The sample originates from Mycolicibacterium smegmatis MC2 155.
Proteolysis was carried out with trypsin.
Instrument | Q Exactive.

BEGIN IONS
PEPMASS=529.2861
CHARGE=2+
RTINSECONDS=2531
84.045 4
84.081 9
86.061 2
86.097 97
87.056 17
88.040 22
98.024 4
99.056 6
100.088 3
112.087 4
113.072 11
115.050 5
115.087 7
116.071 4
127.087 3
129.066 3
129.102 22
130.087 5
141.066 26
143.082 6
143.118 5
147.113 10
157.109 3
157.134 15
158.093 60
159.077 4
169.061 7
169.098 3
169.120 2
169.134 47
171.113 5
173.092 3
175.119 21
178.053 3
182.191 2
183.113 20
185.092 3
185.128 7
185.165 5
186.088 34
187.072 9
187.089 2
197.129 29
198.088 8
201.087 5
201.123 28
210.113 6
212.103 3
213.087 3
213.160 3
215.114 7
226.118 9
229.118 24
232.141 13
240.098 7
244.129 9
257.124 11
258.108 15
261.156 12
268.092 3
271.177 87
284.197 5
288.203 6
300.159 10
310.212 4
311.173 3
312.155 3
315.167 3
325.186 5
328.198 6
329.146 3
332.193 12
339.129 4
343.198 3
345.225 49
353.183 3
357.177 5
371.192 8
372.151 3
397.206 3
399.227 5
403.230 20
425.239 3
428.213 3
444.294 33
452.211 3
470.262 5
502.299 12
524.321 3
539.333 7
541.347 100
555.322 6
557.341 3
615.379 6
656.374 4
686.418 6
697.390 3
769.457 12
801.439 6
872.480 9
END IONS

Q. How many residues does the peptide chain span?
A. A total of 11 residues.

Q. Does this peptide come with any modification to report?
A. No, there is none to report.

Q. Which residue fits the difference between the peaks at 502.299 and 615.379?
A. Gap: 113.080 | Match: leucine or isoleucine (L/I) | Residue mass: 113.084

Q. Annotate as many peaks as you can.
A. y1+ +K = 147.113 | y2+ +N = 261.156 | y3+ +A = 332.193 | y4+ +A = 403.230 | y5+ +V = 502.299 | y6+ +L = 615.379 | y7+ +A = 686.418 | y8+ +D = 801.439 | y9+ +A = 872.480 | b2+ +NA = 186.088 | b3+ +A = 257.124 | b4+ +D = 372.151 | y1-H2O+ = 129.102 | y1-NH3+ = 130.087 | y2-NH3+ = 244.129 | y3-NH3+ = 315.167 | b2-NH3+ = 169.061 | b3-NH3+ = 240.098 | a1+ = 87.056 | a2+ = 158.093 | int(AAD) = 258.108 | int(ALV) = 284.197 | int(AADA) = 329.146 | int(ADAL) = 371.192 | Imm-K-NH3 = 84.081 | Imm-L/I = 86.097 | Imm-D = 88.040 | b2+ isotope = 187.089

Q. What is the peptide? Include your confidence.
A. NAADALVAANK
Assignment confidence: firm

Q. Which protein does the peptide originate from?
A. Long-chain acyl-CoA synthase (MSMEI_3678, I7G3K0), residues 408 to 418; number of other genes with the same peptide: 1.

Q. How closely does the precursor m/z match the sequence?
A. The calculated value is m/z 529.2855, and the resulting error is +1.2 ppm.